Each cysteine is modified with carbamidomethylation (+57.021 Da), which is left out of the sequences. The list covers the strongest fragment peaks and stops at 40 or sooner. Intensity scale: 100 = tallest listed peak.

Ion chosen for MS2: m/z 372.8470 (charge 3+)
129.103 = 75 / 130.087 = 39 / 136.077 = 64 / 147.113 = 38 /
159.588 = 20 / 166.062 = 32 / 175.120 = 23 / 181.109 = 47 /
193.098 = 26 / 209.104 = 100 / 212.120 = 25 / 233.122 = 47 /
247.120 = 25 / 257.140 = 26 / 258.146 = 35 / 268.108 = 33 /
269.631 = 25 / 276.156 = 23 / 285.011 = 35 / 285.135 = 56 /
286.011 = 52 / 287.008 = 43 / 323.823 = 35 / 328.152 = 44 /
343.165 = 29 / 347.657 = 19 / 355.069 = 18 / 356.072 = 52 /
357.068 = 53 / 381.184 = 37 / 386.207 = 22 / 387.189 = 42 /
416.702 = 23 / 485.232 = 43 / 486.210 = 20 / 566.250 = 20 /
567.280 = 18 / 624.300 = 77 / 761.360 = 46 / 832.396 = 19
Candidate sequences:
1. FHAHGYQEK: firm, 99%
Modified residues: none; Formula: C51H69N15O14; Calculated mass: 1115.5148 Da; Backbone bonds with an ion: 7 of 8; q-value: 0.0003; From protein: Beta-crystallin B2 (CRYBB2, P43320); Location: 132-140; Protein's organism: Homo sapiens; Measured neutral mass: 1115.519 Da
Ions assigned:
  129.103 y1-18
  130.087 y1-17
  136.077 immonium Y
  147.113 y1
  181.109 internal HA-28
  209.104 internal HA
  247.120 b4^2
  257.140 a2
  258.146 y2-18
  276.156 y2
  285.135 b2
  323.823 y8^3
  381.184 y6^2
  386.207 y3-18
  387.189 y3-17
  416.702 y7^2
  485.232 y8^2
  486.210 internal HGYQ
  567.280 y4
  624.300 y5
  761.360 y6
  832.396 y7

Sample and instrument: Source organism: Homo sapiens. Experimental condition: material: lens fiber cells; extract: urea-insoluble fraction; lens region: outer nucleus. Protease used: trypsin. The spectra come from Q Exactive, and fragmentation was by HCD.